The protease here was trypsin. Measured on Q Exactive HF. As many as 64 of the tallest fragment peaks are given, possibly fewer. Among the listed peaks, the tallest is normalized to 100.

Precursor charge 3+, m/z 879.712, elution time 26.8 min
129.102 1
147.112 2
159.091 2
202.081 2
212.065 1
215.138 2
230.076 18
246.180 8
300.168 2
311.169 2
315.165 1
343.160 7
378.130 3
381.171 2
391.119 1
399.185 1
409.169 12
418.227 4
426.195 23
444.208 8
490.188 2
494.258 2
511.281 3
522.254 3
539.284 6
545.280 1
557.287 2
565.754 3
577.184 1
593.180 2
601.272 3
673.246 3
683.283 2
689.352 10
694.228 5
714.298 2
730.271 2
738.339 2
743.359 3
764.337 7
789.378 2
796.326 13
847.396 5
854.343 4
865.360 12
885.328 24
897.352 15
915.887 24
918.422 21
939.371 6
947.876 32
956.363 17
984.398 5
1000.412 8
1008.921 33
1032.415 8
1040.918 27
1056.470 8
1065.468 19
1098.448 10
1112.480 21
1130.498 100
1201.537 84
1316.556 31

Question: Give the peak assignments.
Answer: y1-H2O (129.102), y1 (147.112), imm W (159.091), a2 (202.081), b2-H2O (212.065), internal LT (215.138), b2 (230.076), y2 (246.180), internal LW (300.168), a3 (315.165), b3 (343.160), y4 (418.227), b4-H2O (426.195), b4 (444.208), internal WTSD (490.188), b5-H2O (539.284), b5 (557.287), y10²⁺ (565.754), y11²⁺ (601.272), y6 (689.352), y13-NH3²⁺ (714.298), b6 (743.359), y14-CH4SO²⁺ (764.337), y14²⁺ (796.326), y16-CH4SO²⁺ (865.360), y16²⁺ (897.352), y17-CH4SO²⁺ (915.887), y8 (918.422), y17-NH3²⁺ (939.371), y17²⁺ (947.876), y18-CH4SO²⁺ (1008.921), y18-NH3²⁺ (1032.415), y18²⁺ (1040.918), y10-H2O (1112.480), y10 (1130.498), y11 (1201.537), y12 (1316.556)

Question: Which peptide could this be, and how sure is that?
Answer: DNLTLWTSDM(ox)QDAPDNDRDGDVK
Assignment confidence: near certain
Alternatives: nothing close